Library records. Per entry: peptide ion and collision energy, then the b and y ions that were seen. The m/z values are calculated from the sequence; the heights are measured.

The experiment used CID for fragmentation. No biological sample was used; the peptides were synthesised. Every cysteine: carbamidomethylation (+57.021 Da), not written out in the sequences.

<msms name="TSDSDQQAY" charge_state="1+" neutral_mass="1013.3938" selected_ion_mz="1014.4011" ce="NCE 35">
<mzs>833.327 762.290 634.231 506.173 826.321 509.235 711.294 381.177</mzs>
<intensities>100 42 13 5 5 4 3 2</intensities>
<annotation>"b8" "b7" "b6" "b5" "y7" "y4" "y6" "y3"</annotation>
</msms>

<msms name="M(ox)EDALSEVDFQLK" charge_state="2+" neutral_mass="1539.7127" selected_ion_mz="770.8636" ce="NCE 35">
<mzs>965.494 576.233 1078.578 650.351 749.419 878.462 463.149 535.324 1264.642 891.376 1149.615 392.112 1006.403 1153.472 1394.614 277.085 663.265 792.308 1281.530 388.255 260.197 1393.685 575.311</mzs>
<intensities>100 34 34 33 28 28 18 16 16 15 15 11 10 8 8 7 7 7 7 6 4 3 1</intensities>
<annotation>"y8" "b5" "y9" "y5" "y6" "y7" "b4" "y4" "y11" "b8" "y10" "b3" "b9" "b10" "b12" "b2" "b6" "b7" "b11" "y3" "y2" "y12" "y10^2"</annotation>
</msms>

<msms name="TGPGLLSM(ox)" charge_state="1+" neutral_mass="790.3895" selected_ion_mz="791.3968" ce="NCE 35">
<mzs>633.328 539.319 626.351 426.235 366.169 690.349 479.253 253.085 536.275</mzs>
<intensities>100 50 21 16 10 5 4 2 2</intensities>
<annotation>"y6" "b6" "b7" "b5" "y3" "y7" "y4" "y2" "y5"</annotation>
</msms>

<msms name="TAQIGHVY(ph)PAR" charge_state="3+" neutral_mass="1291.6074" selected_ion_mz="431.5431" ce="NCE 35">
<mzs>560.769 496.739 440.197 173.092 343.209 596.287 414.235 301.151 411.687 685.307 175.119 586.238 608.315 475.710 293.623 354.195</mzs>
<intensities>100 75 41 31 14 14 13 8 6 4 3 3 3 2 1 1</intensities>
<annotation>"y9^2" "y8^2" "y7^2" "b2" "y3" "y10^2" "b4" "b3" "y6^2" "y5" "y1" "y4" "b6" "b8^2" "y4^2" "b7^2"</annotation>
</msms>

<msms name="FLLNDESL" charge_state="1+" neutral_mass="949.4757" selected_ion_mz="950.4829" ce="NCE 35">
<mzs>690.330 819.388 732.356 603.314 803.415 577.246 488.287 374.244 348.177 463.203</mzs>
<intensities>100 97 83 81 58 32 23 10 3 3</intensities>
<annotation>"y6" "b7" "b6" "b5" "y7" "y5" "b4" "b3" "y3" "y4"</annotation>
</msms>

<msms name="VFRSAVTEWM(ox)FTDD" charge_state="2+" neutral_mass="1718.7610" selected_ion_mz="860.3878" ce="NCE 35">
<mzs>660.383 830.303 890.473 793.869 1076.552 1060.393 1223.588 761.430 736.356 644.223 1370.656 497.188 685.832 561.314 959.345 612.298 1159.461 403.245 737.319 350.119 1317.530 810.854 490.277 1471.704 249.072 445.740 1230.498 1473.631</mzs>
<intensities>100 92 78 74 60 58 58 46 40 34 28 20 20 16 14 12 12 10 10 8 8 6 4 4 2 2 2 2</intensities>
<annotation>"b6" "y6" "b8" "b13^2" "b9" "y8" "b10" "b7" "b12^2" "y5" "b11" "y4" "b11^2" "b5" "y7" "b10^2" "y9" "b3" "y12^2" "y3" "y11" "y13^2" "b4" "b12" "y2" "b8^2" "y10" "y12"</annotation>
</msms>

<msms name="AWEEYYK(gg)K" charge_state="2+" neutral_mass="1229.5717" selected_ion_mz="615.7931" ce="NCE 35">
<mzs>973.463 258.124 844.420 552.314 715.377 389.251 516.209 842.336 580.275 679.272 387.166 487.235 358.192 1084.473 422.714</mzs>
<intensities>100 59 59 55 54 27 20 20 18 18 16 9 3 3 1</intensities>
<annotation>"y6" "b2" "y5" "y3" "y4" "y2" "b4" "b6" "y7^2" "b5" "b3" "y6^2" "y4^2" "b7" "y5^2"</annotation>
</msms>

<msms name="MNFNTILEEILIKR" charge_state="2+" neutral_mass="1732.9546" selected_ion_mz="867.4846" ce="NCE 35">
<mzs>1013.635 900.551 744.943 1126.719 771.509 1227.767 642.466 529.382 801.964 1341.810 416.298 671.409 303.214 608.250 721.334 1318.671 1488.878 393.159 1205.587 1092.503 507.202 834.418 1431.755 614.387 963.460 246.091</mzs>
<intensities>100 47 42 42 30 22 18 17 17 15 11 7 6 6 6 6 6 5 5 4 3 3 3 2 2 1</intensities>
<annotation>"y8" "y7" "y12^2" "y9" "y6" "y10" "y5" "y4" "y13^2" "y11" "y3" "y11^2" "y2" "b5" "b6" "b11" "y12" "b3" "b10" "b9" "b4" "b7" "b12" "y10^2" "b8" "b2"</annotation>
</msms>

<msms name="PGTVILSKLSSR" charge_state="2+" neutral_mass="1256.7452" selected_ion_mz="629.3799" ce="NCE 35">
<mzs>790.478 677.394 903.562 581.366 462.267 355.198 590.362 468.282 552.343 349.183 796.493 256.129 909.577 1002.631 452.285 668.398 501.819 996.609 1083.641 262.151 1103.678 395.743 455.292 498.808 542.324 1160.700 339.201</mzs>
<intensities>100 81 72 40 37 30 25 23 19 16 15 11 11 11 7 7 6 6 5 4 4 2 2 2 2 2 1</intensities>
<annotation>"y7" "y6" "y8" "b6" "y4" "b4" "y5" "b5" "y10^2" "y3" "b8" "b3" "b9" "y9" "y8^2" "b7" "y9^2" "b10" "b11" "y2" "y10" "y7^2" "b9^2" "b10^2" "b11^2" "y11" "y6^2"</annotation>
</msms>

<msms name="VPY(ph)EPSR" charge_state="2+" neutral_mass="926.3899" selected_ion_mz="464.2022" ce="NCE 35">
<mzs>414.668 731.276 828.329 359.204 569.201 197.128 488.246</mzs>
<intensities>100 10 5 4 2 1 1</intensities>
<annotation>"y6^2" "y5" "y6" "y3" "b4" "b2" "y4"</annotation>
</msms>

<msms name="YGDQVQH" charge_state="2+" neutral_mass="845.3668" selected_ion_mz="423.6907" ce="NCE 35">
<mzs>683.311 626.289 221.092 383.204 156.077 336.119 511.262 563.246 691.305 464.178 284.135 342.159 313.648</mzs>
<intensities>100 95 48 45 38 38 24 21 17 15 12 8 4</intensities>
<annotation>"y6" "y5" "b2" "y3" "y1" "b3" "y4" "b5" "b6" "b4" "y2" "y6^2" "y5^2"</annotation>
</msms>

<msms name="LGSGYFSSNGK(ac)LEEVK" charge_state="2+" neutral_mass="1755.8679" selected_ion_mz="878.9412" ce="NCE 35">
<mzs>1132.584 1279.653 1045.552 617.350 844.477 958.520 504.266 822.399 625.298 787.456 793.888 375.224 750.372 1610.770 478.230 1253.616 1382.659 1511.701 1140.532 712.330 799.362 805.888 1442.716 913.405 970.427 627.312 640.330 756.354 523.280 721.862 479.764 566.796 570.770 1499.738 246.181 315.166</mzs>
<intensities>100 77 56 33 31 31 25 21 17 15 14 13 12 12 11 11 10 10 8 7 7 7 6 5 5 4 4 4 3 3 2 2 2 2 1 1</intensities>
<annotation>"y10" "y11" "y9" "y5" "y7" "y8" "y4" "y15^2" "b6" "y6" "y14^2" "y3" "y13^2" "b15" "b5" "b12" "b13" "b14" "b11" "b7" "b8" "b15^2" "y12" "b9" "b10" "b12^2" "y11^2" "b14^2" "y9^2" "y12^2" "y8^2" "y10^2" "b11^2" "y13" "y2" "b4"</annotation>
</msms>

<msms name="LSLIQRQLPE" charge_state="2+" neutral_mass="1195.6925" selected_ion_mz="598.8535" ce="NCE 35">
<mzs>952.594 245.113 770.416 839.510 525.327 476.801 498.795 642.357 555.350 883.500 358.197 314.207 420.259 427.292 486.256 542.311 711.451</mzs>
<intensities>100 48 10 8 7 6 6 5 4 4 3 2 2 2 2 2 2</intensities>
<annotation>"b8" "y2" "y6" "b7" "b9^2" "b8^2" "y8^2" "y5" "b5" "y7" "y3" "b3" "b7^2" "b4" "y4" "y9^2" "b6"</annotation>
</msms>